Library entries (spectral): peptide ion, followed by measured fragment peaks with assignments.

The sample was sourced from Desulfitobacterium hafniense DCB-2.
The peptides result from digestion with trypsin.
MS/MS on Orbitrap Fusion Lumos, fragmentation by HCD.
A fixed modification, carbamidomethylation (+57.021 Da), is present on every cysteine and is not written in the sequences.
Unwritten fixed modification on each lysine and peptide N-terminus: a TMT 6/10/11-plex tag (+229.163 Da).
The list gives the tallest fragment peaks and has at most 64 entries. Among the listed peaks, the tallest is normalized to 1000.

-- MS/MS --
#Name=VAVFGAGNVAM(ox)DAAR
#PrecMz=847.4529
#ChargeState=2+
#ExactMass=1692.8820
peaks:
158.093 = 90 <y(1)-NH3>,
173.150 = 38,
175.120 = 356 <y(1)>,
178.255 = 38,
186.154 = 38,
188.160 = 56,
200.151 = 71,
229.130 = 71 <y(2)-NH3>,
230.171 = 883 <whole tag>,
230.177 = 41,
244.141 = 59,
246.157 = 56 <y(2)>,
270.109 = 46,
300.168 = 50 <y(3)-NH3>,
301.176 = 120,
301.245 = 475 <a(1)>,
315.179 = 50,
317.194 = 818 <y(3)>,
328.256 = 48,
329.240 = 634 <b(1)>,
352.222 = 43,
372.283 = 120 <a(2)>,
386.216 = 101,
387.741 = 43,
400.278 = 857 <b(2)>,
415.195 = 47 <y(4)-NH3>,
432.222 = 130 <y(4)>,
471.351 = 182 <a(3)>,
487.228 = 38 <y(10)-H2O²⁺>,
499.347 = 567 <b(3)>,
515.259 = 40 <y(5)-CH4SO>,
522.808 = 86,
529.243 = 40,
546.269 = 51,
558.265 = 64,
586.297 = 69 <y(6)-CH4SO>,
618.421 = 112 <a(4)>,
646.416 = 264 <b(4)>,
685.366 = 50 <y(7)-CH4SO>,
703.437 = 261 <b(5)>,
746.479 = 54 <a(6)>,
774.474 = 169 <b(6)>,
779.441 = 44,
782.382 = 49,
815.453 = 1000 <precursor-CH4SO²⁺>,
831.496 = 196 <b(7)>,
839.940 = 56,
856.431 = 116 <y(9)-CH4SO>,
917.545 = 126 <a(8)>,
927.468 = 102 <y(10)-CH4SO>,
945.540 = 412 <b(8)>,
984.490 = 349 <y(11)-CH4SO>,
1016.613 = 134 <a(9)>,
1044.609 = 137 <b(9)>,
1115.645 = 86 <b(10)>,
1131.558 = 592 <y(12)-CH4SO>,
1230.626 = 306 <y(13)-CH4SO>,
1301.664 = 625 <y(14)-CH4SO>,
1313.710 = 98 <b(12)-CH4SO>,
1400.734 = 160,
1457.757 = 39,
1471.770 = 246,
1472.770 = 396,
1474.780 = 243
Confidence: 99%

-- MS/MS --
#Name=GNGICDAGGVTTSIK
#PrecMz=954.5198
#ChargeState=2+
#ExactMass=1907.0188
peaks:
173.150 = 69,
175.157 = 28,
178.253 = 268,
186.154 = 68,
188.160 = 68,
230.171 = 839 <whole tag>,
230.177 = 43,
259.198 = 61 <a(1)>,
276.066 = 50 <int. CD>,
287.193 = 147 <b(1)>,
304.220 = 39,
331.255 = 27,
347.104 = 37 <int. CDA>,
373.242 = 126 <a(2)>,
376.277 = 614 <y(1)>,
401.237 = 219 <b(2)>,
430.263 = 114 <a(3)>,
458.258 = 430 <b(3)>,
489.362 = 203 <y(2)>,
532.221 = 36,
543.348 = 410 <a(4)>,
571.343 = 350 <b(4)>,
576.394 = 297 <y(3)>,
640.365 = 37,
677.443 = 176 <y(4)>,
703.379 = 99 <a(5)>,
731.374 = 113 <b(5)>,
734.463 = 31,
748.401 = 47,
774.418 = 60,
778.491 = 261 <y(5)>,
829.375 = 89 <b(6)-NH3>,
846.401 = 1000 <b(6)>,
877.559 = 44 <y(6)>,
907.521 = 32,
917.438 = 201 <b(7)>,
932.509 = 40,
934.580 = 84 <y(7)>,
945.516 = 31 <precursor-H2O²⁺>,
946.011 = 51 <precursor-NH3²⁺>,
974.460 = 209 <b(8)>,
991.602 = 170 <y(8)>,
1003.489 = 28 <a(9)>,
1014.454 = 40 <b(9)-NH3>,
1031.481 = 421 <b(9)>,
1062.639 = 253 <y(9)>,
1102.555 = 179 <a(10)>,
1130.550 = 220 <b(10)>,
1177.668 = 59 <y(10)>,
1187.585 = 29,
1213.585 = 36 <b(11)-H2O>,
1231.599 = 101 <b(11)>,
1314.641 = 33 <b(12)-H2O>,
1332.648 = 47 <b(12)>,
1337.695 = 101 <y(11)>,
1391.680 = 43 <a(13)>,
1401.665 = 51 <b(13)-H2O>,
1419.677 = 76 <b(13)>,
1504.764 = 27,
1678.864 = 26,
1735.878 = 32,
1750.905 = 42,
1751.901 = 67,
1752.911 = 86
Confidence: 99%